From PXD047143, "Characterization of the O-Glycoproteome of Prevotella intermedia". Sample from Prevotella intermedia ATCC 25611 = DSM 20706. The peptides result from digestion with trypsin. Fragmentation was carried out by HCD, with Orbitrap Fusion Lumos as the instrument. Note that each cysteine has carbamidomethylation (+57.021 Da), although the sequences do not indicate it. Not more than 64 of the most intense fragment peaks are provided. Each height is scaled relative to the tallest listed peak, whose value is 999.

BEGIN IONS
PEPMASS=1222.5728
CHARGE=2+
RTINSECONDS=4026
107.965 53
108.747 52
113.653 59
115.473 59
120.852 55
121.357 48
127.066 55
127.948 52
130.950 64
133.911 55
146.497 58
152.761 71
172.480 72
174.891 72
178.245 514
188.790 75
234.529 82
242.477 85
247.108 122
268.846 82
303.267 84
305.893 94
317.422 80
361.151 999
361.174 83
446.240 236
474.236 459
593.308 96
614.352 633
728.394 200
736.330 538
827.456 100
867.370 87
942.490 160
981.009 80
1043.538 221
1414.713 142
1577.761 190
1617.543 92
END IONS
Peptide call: [Delta:H(2)C(2)]-YGNLFDMYEEITDVNPGELAK
Confidence: high, 90%
Modified residues: an acetaldehyde adduct on the N-terminus
Calculated mass: 2443.1253 Da
Cleavages seen: 11 of 20
Protein match: succinate dehydrogenase (sdhA, A0A0S3UKA6)
Position in protein: 383-403
Observed mass: 2443.131 Da
Annotated peaks: 247.108 b2 | 361.151 b3 | 446.240 a4 | 474.236 b4 | 614.352 y6 | 728.394 y7 | 736.330 b6 | 827.456 y8 | 867.370 b7 | 942.490 y9 | 1043.538 y10 | 1414.713 y13 | 1577.761 y14